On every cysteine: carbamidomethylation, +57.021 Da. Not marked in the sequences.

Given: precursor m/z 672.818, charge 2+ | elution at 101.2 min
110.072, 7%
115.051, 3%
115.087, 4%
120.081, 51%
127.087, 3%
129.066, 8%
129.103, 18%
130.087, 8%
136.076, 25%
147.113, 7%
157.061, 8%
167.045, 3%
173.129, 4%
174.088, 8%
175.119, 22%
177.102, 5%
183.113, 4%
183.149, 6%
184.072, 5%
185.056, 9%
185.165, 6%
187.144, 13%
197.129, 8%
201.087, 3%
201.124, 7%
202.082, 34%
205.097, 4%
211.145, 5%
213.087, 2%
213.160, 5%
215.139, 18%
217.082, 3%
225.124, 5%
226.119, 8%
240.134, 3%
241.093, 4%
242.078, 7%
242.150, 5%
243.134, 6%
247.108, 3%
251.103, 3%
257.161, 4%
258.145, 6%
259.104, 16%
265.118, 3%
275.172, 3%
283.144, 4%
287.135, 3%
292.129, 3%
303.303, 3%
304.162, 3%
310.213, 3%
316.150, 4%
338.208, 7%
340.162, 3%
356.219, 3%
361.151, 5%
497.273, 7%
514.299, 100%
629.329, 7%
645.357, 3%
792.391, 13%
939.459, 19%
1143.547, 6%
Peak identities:
- 175.119: y(1)+
- 304.162: y(2)+
- 514.299: y(4)+
- 629.329: y(5)+
- 792.391: y(6)+
- 939.459: y(7)+
- 1143.547: y(9)+
- 202.082: b(2)+
- 259.104: b(3)+
- 287.135: y(2)-NH3+
- 497.273: y(4)-NH3+
- 184.072: b(2)-H2O+
- 185.056: b(2)-NH3+
- 241.093: b(3)-H2O+
- 242.078: b(3)-NH3+
- 174.088: a(2)+
- 177.102: int. GF-CO
- 183.149: int. PI-CO
- 205.097: int. GF
- 211.145: int. PI
- 213.087: int. DP
- 215.139: int. IE-CO
- 225.124: int. IE-H2O
- 243.134: int. IE
- 292.129: int. SGF
- 120.081: immonium F
- 136.076: immonium Y
Call: NSGFFYDPIER, probability 0.99
Formula: C62H85N15O19
Theoretical neutral mass: 1343.6146 Da
Cleavages seen: 8 of 10
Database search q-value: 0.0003
Precursor neutral mass: 1343.621 Da

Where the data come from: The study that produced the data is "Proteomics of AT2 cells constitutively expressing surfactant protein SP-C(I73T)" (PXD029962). Organism: Mus musculus. The sample: strain: C57BL/6J; material: isolated lung alveolar type 2 cells; genotype: Sftpc I73T knock-in (I73T/CreERT). The digestion used trypsin. The fragmentation method was HCD, and the measurements were made on Q Exactive HF.